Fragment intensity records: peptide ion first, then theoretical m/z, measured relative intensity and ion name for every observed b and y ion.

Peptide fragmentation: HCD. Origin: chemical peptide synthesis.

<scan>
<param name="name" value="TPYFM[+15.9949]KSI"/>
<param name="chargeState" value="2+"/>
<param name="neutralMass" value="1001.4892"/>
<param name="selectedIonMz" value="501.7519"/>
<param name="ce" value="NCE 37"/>
<MZ>132.102 199.108 219.134 347.229 362.171 402.702 436.205 451.228 494.264 509.239 641.333 656.275 784.370 804.396 901.449</MZ>
<abundance>540 760 560 1000 390 60 50 500 410 190 460 80 70 440 70</abundance>
<annotation>"y1" "b2" "y2" "y3" "b3" "y6 2+" "b7 2+" "y7 2+" "y4" "b4" "y5" "b5" "b6" "y6" "y7"</annotation>
</scan>

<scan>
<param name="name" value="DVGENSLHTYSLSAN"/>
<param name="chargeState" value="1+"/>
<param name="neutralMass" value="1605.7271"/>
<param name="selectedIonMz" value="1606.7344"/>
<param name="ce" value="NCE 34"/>
<MZ>215.103 401.167 515.210 602.242 654.309 715.326 852.385 892.416 953.432 1116.496 1203.528 1316.612</MZ>
<abundance>58 93 81 267 70 233 1000 512 640 209 163 58</abundance>
<annotation>"b2" "b4" "b5" "b6" "y6" "b7" "b8" "y8" "b9" "b10" "b11" "b12"</annotation>
</scan>

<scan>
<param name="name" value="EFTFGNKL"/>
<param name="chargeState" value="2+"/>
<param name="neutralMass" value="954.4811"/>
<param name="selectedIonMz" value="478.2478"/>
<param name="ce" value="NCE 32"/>
<MZ>132.102 260.197 277.118 289.668 374.240 431.261 578.330 679.377 826.446</MZ>
<abundance>360 490 210 100 160 1000 680 670 60</abundance>
<annotation>"y1" "y2" "b2" "y5 2+" "y3" "y4" "y5" "y6" "y7"</annotation>
</scan>

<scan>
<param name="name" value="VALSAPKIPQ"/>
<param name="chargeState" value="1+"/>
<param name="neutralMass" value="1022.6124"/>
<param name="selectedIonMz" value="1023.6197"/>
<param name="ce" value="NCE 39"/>
<MZ>147.076 171.113 244.129 284.197 357.213 371.229 442.266 667.414 780.498</MZ>
<abundance>210 330 1000 150 60 110 70 20 90</abundance>
<annotation>"y1" "b2" "y2" "b3" "y3" "b4" "b5" "b7" "b8"</annotation>
</scan>

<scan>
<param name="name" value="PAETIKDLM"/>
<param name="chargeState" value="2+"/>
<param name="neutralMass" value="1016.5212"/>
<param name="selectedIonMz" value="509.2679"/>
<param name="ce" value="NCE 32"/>
<MZ>150.058 169.097 263.142 298.140 378.200 399.187 434.742 506.264 512.271 619.348 720.396 755.393 849.439 868.477 920.476</MZ>
<abundance>640 1000 220 470 450 510 400 660 130 240 390 360 420 230 640</abundance>
<annotation>"y1" "b2" "y2" "b3" "b7 2+" "b4" "b8 2+" "y4" "b5" "y5" "y6" "b7" "y7" "b8" "y8"</annotation>
</scan>

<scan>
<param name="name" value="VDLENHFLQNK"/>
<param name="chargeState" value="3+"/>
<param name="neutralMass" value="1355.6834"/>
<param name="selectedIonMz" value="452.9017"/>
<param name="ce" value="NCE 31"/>
<MZ>147.113 215.103 261.156 325.187 389.214 393.716 450.738 502.298 515.259 571.801 629.315 649.367 786.426 900.469 1029.511</MZ>
<abundance>748 411 631 95 158 168 284 242 232 631 1000 516 232 274 105</abundance>
<annotation>"y1" "b2" "y2" "y5 2+" "y3" "y6 2+" "y7 2+" "y4" "y8 2+" "y9 2+" "y10 2+" "y5" "y6" "y7" "y8"</annotation>
</scan>

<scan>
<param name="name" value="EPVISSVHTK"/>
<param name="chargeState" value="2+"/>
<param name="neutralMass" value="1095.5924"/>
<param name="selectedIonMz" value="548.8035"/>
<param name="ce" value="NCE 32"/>
<MZ>147.113 227.103 248.160 326.171 385.219 386.222 435.756 484.288 571.320 658.352 771.436 870.504</MZ>
<abundance>40 20 100 20 160 90 20 90 210 1000 380 150</abundance>
<annotation>"y1" "b2" "y2" "b3" "y3" "y7 2+" "y8 2+" "y4" "y5" "y6" "y7" "y8"</annotation>
</scan>

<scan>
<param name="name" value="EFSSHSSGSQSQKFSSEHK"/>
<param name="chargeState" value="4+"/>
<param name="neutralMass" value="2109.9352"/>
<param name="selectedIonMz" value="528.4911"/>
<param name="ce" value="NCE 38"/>
<MZ>147.113 207.111 277.118 284.172 431.725 500.246 539.270 554.261 587.278 603.299 612.282 646.815 675.326 689.305 718.842 734.347 762.358 830.887 862.442 990.500 1077.532</MZ>
<abundance>520 70 60 750 120 390 240 310 710 60 180 120 240 90 180 1000 520 80 410 50 170</abundance>
<annotation>"y1" "y3 2+" "b2" "y2" "y7 2+" "y4" "y9 2+" "y15 3+" "y5" "y10 2+" "y17 3+" "y11 2+" "y12 2+" "b13 2+" "y13 2+" "y6" "y14 2+" "y15 2+" "y7" "y8" "y9"</annotation>
</scan>

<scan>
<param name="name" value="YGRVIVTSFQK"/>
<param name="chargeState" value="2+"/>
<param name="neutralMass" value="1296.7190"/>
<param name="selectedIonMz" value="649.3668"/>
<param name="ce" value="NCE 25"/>
<MZ>147.113 275.171 377.193 422.240 438.751 476.262 509.272 512.285 576.314 589.346 610.320 688.414 709.388 789.462 822.472 876.494 921.540 1023.562 1151.621</MZ>
<abundance>640 400 140 170 80 70 220 60 200 190 330 460 200 320 60 460 110 1000 920</abundance>
<annotation>"y1" "y2" "b3" "y3" "b8 2+" "b4" "y4" "b9 2+" "b10 2+" "b5" "y5" "b6" "y6" "b7" "y7" "b8" "y8" "b9" "b10"</annotation>
</scan>

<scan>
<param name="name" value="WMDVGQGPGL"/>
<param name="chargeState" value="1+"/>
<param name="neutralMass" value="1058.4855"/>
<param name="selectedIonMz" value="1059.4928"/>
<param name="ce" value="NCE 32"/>
<MZ>132.102 189.123 286.176 318.127 343.198 433.154 471.256 528.278 532.222 589.244 627.346 717.302 742.373 774.324 928.398</MZ>
<abundance>20 20 1000 210 980 770 180 330 150 160 90 180 20 180 40</abundance>
<annotation>"y1" "y2" "y3" "b2" "y4" "b3" "y5" "y6" "b4" "b5" "y7" "b6" "y8" "b7" "b9"</annotation>
</scan>

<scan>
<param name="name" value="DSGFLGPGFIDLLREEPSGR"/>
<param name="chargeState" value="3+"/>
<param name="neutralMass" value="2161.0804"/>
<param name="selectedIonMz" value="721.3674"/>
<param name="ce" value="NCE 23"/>
<MZ>203.066 260.088 407.156 416.225 520.240 577.262 586.307 642.849 716.383 744.896 793.420 821.931 878.473 952.007 980.518</MZ>
<abundance>20 40 170 20 150 90 30 20 20 20 410 1000 520 50 40</abundance>
<annotation>"b2" "b3" "b4" "y4" "b5" "b6" "y10 2+" "y11 2+" "y12 2+" "y13 2+" "y14 2+" "y15 2+" "y16 2+" "y17 2+" "y18 2+"</annotation>
</scan>

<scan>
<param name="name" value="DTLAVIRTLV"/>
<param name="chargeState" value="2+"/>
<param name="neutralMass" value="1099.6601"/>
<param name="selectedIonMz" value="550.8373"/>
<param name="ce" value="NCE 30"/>
<MZ>118.086 217.082 231.170 330.166 332.218 350.739 385.232 401.203 435.756 442.800 488.319 500.271 601.403 613.356 700.472 769.457 771.509 870.504 884.593 983.588</MZ>
<abundance>50 290 30 280 10 30 40 420 30 50 210 120 730 10 840 60 1000 150 230 70</abundance>
<annotation>"y1" "b2" "y2" "b3" "y3" "y6 2+" "b7 2+" "b4" "b8 2+" "y8 2+" "y4" "b5" "y5" "b6" "y6" "b7" "y7" "b8" "y8" "b9"</annotation>
</scan>